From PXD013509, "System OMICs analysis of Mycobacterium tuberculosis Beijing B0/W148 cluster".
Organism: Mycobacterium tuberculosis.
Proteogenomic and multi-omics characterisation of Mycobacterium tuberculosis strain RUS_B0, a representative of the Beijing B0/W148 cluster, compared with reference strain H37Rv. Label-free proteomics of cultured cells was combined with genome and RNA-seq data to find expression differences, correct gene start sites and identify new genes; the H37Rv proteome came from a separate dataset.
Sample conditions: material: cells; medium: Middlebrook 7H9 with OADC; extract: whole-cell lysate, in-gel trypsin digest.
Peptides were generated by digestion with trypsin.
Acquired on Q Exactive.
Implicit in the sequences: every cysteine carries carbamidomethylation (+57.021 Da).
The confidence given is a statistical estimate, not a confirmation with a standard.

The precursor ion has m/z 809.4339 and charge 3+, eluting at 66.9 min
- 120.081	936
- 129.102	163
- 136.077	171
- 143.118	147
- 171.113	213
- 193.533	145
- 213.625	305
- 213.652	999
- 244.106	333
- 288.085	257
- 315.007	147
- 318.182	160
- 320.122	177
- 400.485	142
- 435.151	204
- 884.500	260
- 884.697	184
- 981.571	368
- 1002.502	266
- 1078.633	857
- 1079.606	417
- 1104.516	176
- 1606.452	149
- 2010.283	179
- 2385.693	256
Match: GWLEKPSGFFAQPPPLTEVAVR - 60%; anything else - 40%
Measured neutral mass: 2425.280 Da
Matched peaks: F immonium (120.081), b2 (244.106), y9 (981.571), b9 (1002.502), y10 (1078.633)